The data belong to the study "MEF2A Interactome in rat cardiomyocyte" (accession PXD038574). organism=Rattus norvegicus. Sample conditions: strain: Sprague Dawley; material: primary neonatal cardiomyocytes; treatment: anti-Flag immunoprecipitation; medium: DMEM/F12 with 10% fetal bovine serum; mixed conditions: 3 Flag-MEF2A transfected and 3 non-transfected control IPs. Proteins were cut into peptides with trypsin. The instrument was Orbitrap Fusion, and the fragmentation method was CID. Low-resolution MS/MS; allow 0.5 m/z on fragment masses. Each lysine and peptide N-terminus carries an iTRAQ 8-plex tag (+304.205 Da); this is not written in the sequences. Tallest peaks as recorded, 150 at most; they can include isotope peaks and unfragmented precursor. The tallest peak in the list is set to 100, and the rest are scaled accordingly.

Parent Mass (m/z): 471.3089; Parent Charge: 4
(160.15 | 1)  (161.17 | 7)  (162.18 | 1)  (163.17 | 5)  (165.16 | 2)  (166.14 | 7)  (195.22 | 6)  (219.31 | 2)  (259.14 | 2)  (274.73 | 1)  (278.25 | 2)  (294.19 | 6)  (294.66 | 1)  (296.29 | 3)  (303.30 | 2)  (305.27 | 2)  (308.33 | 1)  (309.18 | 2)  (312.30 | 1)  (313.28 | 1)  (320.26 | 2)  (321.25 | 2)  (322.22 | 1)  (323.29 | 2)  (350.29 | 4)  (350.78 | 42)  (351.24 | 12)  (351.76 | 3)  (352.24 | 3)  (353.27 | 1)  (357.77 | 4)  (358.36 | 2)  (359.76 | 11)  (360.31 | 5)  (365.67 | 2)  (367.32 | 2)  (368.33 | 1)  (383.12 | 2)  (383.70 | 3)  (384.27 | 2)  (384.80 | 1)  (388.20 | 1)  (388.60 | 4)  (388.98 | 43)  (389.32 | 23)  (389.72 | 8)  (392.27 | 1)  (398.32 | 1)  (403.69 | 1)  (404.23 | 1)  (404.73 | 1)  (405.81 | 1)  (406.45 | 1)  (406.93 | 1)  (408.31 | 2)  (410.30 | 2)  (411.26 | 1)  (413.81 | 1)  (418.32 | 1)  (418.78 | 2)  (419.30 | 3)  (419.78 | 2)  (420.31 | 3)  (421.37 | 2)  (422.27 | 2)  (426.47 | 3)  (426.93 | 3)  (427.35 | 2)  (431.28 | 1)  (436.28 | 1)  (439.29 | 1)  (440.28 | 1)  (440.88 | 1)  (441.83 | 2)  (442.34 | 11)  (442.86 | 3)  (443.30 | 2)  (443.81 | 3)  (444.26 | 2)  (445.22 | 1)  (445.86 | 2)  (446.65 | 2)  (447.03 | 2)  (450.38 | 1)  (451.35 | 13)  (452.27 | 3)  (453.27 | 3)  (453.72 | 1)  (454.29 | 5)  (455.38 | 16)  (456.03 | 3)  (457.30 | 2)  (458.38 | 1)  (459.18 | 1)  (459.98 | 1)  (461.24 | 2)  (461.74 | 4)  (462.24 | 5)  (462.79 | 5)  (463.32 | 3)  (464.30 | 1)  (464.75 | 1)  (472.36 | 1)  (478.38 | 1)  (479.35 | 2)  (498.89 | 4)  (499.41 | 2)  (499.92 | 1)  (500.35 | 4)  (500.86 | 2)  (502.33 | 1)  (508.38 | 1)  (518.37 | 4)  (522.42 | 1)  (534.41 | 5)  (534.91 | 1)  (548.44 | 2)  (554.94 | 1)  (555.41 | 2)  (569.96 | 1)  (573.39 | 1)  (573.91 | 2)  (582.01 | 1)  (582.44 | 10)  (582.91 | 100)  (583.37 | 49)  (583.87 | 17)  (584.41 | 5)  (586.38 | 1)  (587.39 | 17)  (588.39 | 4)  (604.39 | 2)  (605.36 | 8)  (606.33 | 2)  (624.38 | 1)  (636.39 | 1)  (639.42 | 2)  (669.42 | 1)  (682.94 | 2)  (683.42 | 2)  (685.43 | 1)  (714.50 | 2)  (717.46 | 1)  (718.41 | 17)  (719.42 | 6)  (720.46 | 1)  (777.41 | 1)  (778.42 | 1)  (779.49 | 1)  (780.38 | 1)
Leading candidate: GGVSLPALKK 99%
Mods: only the fixed ones
Elemental formula: C65[13C]21H152N21[15N]3O21
Mass error: -6.1 ppm
Intensity explained: 41%
Bond coverage: 6 of 9
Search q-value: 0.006
Residues whose order the peaks leave open: G1-G2, P6-L8
Assignments: 350.78 (b5-H2O++), 359.76 (b5++), 388.98 (y5+++), 419.30 (b2), 442.34 (y2++), 451.35 (y1), 452.27 (y1 M+1), 518.37 (b3), 582.91 (y5++), 587.39 (b4-H2O), 588.39 (b4-H2O M+1), 605.36 (b4), 606.33 (b4 M+1), 718.41 (b5), 719.42 (b5 M+1)